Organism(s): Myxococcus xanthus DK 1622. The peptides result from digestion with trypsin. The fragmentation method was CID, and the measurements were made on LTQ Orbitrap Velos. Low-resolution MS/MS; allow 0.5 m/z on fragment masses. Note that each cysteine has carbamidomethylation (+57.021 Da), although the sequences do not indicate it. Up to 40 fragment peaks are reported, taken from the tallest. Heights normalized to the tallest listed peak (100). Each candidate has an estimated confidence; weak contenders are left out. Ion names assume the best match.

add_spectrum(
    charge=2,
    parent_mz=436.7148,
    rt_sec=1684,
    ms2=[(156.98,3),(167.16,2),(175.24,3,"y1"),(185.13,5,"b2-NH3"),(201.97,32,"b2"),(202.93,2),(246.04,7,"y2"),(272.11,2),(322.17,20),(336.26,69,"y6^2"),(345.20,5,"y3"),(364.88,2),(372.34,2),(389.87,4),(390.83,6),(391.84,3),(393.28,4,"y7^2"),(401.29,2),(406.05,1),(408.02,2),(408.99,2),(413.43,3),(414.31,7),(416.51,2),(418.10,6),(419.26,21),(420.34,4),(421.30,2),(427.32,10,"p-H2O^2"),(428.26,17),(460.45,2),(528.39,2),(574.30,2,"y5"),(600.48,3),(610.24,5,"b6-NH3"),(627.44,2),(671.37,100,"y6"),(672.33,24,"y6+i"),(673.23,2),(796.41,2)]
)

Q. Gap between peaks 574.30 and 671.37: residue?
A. Here the gap is 97.07, a match for proline (P) with its residue mass of 97.05.

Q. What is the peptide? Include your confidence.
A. SNPNDVAR (prob. 99%)

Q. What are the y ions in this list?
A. y1, y2, y3, y5, y6 and y7.